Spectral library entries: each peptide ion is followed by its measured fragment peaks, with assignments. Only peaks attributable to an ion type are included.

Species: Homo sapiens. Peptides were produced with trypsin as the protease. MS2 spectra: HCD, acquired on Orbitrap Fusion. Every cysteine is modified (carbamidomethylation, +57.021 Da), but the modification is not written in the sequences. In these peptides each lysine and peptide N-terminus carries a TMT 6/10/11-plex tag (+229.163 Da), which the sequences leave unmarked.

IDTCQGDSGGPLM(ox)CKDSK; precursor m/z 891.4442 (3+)
230.1701 ... 15 intact tag
315.2585 ... 3 a1
343.2535 ... 4 b1
376.2759 ... 5 y1
458.2808 ... 8 b2
463.3082 ... 12 y2
548.3148 ... 2 y5++
559.3279 ... 2 b3
578.3354 ... 2 y3
694.8979 ... 4 y8-CH4SO++
718.3926 ... 11 y8-NH3++
719.3608 ... 2 b4
726.8995 ... 2 y8++
795.4388 ... 8 y11-CH4SO++
827.4378 ... 7 y11++
870.1156 ... 100 precursor-CH4SO+++
885.4465 ... 4 precursor-H2O+++
935.5820 ... 2 y4
1019.4637 ... 11 b7
1076.0323 ... 4 y16-CH4SO++
1105.5258 ... 3 b16++
1108.0312 ... 2 y16++
1133.5455 ... 4 y17-CH4SO++
1165.5425 ... 2 y17++
1178.6635 ... 2 y6-CH4SO
1220.5460 ... 5 b10
Certainty: 0.90